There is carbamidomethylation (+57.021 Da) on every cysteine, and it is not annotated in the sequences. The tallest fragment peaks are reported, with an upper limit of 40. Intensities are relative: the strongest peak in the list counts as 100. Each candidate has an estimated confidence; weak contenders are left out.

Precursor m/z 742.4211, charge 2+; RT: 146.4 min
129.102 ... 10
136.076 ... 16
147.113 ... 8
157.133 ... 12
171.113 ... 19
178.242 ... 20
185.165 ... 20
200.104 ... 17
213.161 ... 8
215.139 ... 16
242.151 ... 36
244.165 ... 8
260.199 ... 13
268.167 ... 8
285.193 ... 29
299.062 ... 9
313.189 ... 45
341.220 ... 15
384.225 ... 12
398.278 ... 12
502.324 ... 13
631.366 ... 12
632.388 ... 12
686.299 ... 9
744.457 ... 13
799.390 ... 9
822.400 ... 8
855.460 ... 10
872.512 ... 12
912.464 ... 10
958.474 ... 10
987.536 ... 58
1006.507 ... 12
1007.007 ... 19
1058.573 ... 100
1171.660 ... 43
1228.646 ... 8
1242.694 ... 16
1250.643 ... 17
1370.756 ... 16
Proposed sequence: IGAALADQIEEILK (99%)
Modifications: none
Calculated mass: 1482.8294 Da
Explained intensity: 62%
Backbone bonds with an ion: 12 of 13
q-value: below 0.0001
Protein: Prion-like-(Q/N-rich)-domain-bearing protein (pqn-27, O02238)
Protein's organism: Caenorhabditis elegans
Order taken from the database: E11-I12
Peak assignments:
ion	m/z
y(1)-H2O	129.102
y(1)	147.113
b(2)	171.113
GAA internal	200.104
b(3)	242.151
y(2)	260.199
a(4)	285.193
b(4)	313.189
y(4)	502.324
y(5)	631.366
y(6)	744.457
y(7)	872.512
y(8)	987.536
y(9)	1058.573
y(10)	1171.660
y(11)	1242.694
y(13)	1370.756

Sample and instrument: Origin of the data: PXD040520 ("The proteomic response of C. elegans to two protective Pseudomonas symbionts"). Sample source (organism): Caenorhabditis elegans. Recorded for this sample: material: whole body; genotype: wild type; treatment: Escherichia coli OP50 (control); time: 12 h post L4 (young adult); medium: peptone-free medium plates. Digestion enzyme: trypsin. Instrument = Orbitrap Fusion Lumos; fragmentation = HCD.